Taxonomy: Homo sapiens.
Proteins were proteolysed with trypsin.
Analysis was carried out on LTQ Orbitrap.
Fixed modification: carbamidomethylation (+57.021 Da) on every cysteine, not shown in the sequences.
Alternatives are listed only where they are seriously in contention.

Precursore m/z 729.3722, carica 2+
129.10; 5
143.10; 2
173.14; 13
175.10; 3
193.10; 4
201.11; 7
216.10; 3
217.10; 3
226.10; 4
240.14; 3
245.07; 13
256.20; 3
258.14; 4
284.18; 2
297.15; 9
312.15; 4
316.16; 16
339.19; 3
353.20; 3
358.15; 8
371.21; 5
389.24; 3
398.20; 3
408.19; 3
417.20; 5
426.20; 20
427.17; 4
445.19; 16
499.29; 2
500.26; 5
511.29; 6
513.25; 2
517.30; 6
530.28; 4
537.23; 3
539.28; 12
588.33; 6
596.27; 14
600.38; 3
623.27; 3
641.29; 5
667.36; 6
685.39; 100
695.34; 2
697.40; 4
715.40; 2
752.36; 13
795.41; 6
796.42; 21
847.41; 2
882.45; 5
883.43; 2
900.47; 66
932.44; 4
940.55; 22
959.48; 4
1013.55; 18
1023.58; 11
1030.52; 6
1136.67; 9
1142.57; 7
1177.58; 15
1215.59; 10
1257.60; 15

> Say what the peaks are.
389.24,y3
517.30,y4
588.33,y5
685.39,y6
900.47,y8
1013.55,y9
445.19,b4
499.29,y4-18
500.26,y4-17
796.42,y7-17
882.45,y8-18
427.17,b4-18
417.20,a4
297.15,internal-QPA
426.20,internal-PAQE
539.28,internal-PAQEL

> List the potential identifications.
SLDEISQPAQELK
Probability: 99%